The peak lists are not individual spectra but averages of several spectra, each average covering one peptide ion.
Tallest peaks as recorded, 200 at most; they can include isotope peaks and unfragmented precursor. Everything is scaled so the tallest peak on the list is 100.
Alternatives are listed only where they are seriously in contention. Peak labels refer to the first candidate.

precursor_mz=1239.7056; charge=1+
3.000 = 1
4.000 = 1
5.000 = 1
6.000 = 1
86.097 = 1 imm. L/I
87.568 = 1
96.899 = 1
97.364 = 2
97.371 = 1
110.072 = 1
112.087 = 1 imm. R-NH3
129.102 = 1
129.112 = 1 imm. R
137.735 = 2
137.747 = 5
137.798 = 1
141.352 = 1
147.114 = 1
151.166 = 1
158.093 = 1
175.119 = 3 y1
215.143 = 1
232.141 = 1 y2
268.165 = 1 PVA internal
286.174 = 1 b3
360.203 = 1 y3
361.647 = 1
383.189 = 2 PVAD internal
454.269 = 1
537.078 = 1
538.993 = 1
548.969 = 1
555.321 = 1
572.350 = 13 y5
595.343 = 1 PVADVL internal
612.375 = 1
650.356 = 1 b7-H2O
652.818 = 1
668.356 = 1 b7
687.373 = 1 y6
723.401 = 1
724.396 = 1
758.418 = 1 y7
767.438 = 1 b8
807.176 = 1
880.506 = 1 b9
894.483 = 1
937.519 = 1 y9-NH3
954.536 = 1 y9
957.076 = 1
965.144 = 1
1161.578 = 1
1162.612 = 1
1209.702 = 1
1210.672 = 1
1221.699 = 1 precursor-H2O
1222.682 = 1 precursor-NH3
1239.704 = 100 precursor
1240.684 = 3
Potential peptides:
* SVVPVADVLQGR (confidence 99%)
PTMs: none | Stretches of unproven order: S1-V3, P4-V5

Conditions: Species sampled: Escherichia coli. Fragmentation by HCD.